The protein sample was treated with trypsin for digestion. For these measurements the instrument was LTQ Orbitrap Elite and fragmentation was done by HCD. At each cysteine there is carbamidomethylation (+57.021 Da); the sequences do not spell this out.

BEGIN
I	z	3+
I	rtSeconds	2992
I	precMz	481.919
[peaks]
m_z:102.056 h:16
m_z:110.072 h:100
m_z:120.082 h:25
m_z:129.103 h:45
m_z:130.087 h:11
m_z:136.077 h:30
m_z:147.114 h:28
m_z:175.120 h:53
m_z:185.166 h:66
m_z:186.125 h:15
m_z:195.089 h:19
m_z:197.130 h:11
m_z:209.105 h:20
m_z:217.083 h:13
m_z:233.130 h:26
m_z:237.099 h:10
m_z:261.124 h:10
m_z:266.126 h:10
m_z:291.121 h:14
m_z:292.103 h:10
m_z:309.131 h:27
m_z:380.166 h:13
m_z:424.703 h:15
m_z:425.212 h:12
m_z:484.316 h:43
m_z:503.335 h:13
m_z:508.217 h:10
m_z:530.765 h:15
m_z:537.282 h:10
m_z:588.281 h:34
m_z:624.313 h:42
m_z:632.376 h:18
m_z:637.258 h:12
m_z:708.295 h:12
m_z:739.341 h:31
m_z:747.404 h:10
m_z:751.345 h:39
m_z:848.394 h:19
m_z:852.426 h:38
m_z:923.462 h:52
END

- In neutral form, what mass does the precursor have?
  Neutral mass: 1442.735 Da; formula: (m/z − 1.00728) × 3.

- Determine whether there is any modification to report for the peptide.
  Nope.

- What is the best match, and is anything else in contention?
  LVNGHALDSSFQR (confidence 99%)

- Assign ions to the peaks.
  110.072: immonium H, 120.082: immonium F, 175.120: y1, 185.166: a2, 195.089: int. GH, 209.105: int. HA, 266.126: int. GHA, 309.131: int. NGH, 530.765: y9^2+, 537.282: y4, 624.313: y5, 739.341: y6, 852.426: y7, 923.462: y8

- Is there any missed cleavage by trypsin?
  The peptide contains none.

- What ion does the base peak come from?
  The identity of the m/z 110.072 peak is immonium H: the immonium ion of histidine.